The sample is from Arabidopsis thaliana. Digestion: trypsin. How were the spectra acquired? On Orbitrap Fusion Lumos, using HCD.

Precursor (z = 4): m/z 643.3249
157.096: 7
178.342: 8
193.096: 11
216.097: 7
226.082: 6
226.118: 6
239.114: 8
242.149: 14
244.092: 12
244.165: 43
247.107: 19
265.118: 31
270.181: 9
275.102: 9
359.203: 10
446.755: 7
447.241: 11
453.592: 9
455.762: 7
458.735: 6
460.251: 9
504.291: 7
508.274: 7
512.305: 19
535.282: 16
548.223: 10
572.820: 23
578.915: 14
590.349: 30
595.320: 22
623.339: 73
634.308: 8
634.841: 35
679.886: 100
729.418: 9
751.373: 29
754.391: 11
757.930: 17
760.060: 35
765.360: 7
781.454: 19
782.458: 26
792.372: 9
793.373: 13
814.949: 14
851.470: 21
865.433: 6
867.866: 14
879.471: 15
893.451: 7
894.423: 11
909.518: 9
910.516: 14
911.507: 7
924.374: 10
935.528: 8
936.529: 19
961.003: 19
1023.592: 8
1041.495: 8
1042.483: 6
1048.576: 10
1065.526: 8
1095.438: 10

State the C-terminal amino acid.
Residue: arginine (R).

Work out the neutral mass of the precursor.
Neutral mass: 2569.270 Da; formula: (m/z − 1.00728) × 4.

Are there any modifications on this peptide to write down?
No, none to report.

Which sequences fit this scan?
EYGGDKYENGVITHRPPPIQSGR
Estimated probability: 99%
Other contenders: n/a

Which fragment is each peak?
{"851.470": "y8", "504.291": "y9++", "572.820": "y10++", "623.339": "y11++", "679.886": "y12++", "453.592": "y12+++", "729.418": "y13++", "757.930": "y14++", "814.949": "y15++", "879.471": "y16++", "961.003": "y17++", "760.060": "y21+++", "751.373": "b20+++", "275.102": "b2-H2O", "924.374": "b8-H2O", "1095.438": "b10-H2O", "548.223": "b10-H2O++", "265.118": "a2", "157.096": "GV internal", "216.097": "QS internal", "226.082": "EN-H2O internal", "239.114": "TH internal", "242.149": "IQ internal", "244.092": "EN internal", "270.181": "GVI internal"}

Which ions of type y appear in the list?
y8, y9, y10, y11, y12, y13, y14, y15, y16, y17 and y21.

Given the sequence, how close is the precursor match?
The deviation from the calculated m/z of 643.3241 is +1.2 ppm.

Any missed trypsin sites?
Yes, 1; the enzyme did not cut after K6.

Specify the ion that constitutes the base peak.
The peak at m/z 679.886 is the ion y12++, which here means the last 12 residues (ITHRPPPIQSGR), charge 2+.